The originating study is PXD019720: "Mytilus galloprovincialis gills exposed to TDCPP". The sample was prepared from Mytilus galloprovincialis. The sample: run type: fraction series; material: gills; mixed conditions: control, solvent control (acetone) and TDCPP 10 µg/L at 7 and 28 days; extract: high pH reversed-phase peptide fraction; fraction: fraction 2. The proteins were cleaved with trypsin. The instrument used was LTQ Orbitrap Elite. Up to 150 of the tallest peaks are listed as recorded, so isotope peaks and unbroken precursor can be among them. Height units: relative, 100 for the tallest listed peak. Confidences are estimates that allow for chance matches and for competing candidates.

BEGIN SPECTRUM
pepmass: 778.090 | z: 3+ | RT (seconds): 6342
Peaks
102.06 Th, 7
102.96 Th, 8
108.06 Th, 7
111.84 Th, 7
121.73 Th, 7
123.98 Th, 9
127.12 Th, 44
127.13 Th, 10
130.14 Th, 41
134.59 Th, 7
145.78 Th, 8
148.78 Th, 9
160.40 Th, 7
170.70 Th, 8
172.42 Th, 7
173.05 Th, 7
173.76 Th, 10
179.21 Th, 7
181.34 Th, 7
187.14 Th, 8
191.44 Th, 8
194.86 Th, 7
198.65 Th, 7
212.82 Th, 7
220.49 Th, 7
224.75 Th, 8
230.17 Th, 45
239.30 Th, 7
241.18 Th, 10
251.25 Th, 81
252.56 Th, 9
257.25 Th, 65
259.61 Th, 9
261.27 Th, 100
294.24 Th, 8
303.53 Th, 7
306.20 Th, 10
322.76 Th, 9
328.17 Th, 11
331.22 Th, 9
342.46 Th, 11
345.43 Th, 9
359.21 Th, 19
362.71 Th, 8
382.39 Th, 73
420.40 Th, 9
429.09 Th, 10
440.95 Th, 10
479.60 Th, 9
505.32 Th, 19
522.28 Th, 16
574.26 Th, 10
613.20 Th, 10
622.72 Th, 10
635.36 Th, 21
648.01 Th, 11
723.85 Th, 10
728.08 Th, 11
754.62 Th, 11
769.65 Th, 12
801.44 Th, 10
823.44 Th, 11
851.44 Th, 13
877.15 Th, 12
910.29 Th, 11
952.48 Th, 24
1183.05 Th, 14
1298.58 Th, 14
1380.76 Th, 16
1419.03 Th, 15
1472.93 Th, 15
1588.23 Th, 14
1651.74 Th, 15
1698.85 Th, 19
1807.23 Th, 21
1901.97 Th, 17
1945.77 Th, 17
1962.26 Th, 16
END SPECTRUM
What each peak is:
mz,ion
102.06,imm(E)
127.12,tag reporter
127.13,tag reporter
130.14,tag reporter
230.17,cleaved tag
331.22,a1
359.21,b1
505.32,y2
522.28,b2
635.36,b3
823.44,a5
851.44,b5
952.48,b6
1380.76,y7
What it could be:
1. (tmt)-EYISETPEEYK(tmt)EK(tmt): 90%
Modified residues: a TMT 6/10/11-plex tag on the N-terminus, a TMT 6/10/11-plex tag on K11 and a TMT 6/10/11-plex tag on K13; Elemental formula: C97[13C]12H169N18[15N]3O34; Monoisotopic mass: 2331.2454 Da; Intensity explained: 24%; Bond coverage: 6 of 12; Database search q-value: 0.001; Protein: Serine/threonine-protein phosphatase 6 regulatory subunit 3 (MGAL_10B025671, A0A8B6H459); Taxon: Mytilus galloprovincialis